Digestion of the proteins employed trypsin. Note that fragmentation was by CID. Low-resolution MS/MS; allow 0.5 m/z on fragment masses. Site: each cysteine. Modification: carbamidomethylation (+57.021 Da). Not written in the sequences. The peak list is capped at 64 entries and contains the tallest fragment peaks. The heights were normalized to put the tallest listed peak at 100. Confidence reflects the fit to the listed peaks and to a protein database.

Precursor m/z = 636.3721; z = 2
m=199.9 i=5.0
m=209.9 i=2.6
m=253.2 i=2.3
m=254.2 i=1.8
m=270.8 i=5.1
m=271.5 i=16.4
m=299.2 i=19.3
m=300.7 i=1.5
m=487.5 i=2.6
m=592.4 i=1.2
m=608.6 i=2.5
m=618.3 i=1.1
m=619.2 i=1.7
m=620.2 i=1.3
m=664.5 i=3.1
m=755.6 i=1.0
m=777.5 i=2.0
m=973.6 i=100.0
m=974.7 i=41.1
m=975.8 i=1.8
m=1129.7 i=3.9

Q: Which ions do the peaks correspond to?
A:
y9	973.6
y9 isotope	974.7
b4	299.2
y11	1129.7
y6	664.5
y9++	487.5
b7	608.6
y7	777.5

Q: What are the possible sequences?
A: AAGVPVLFVEAAK 99%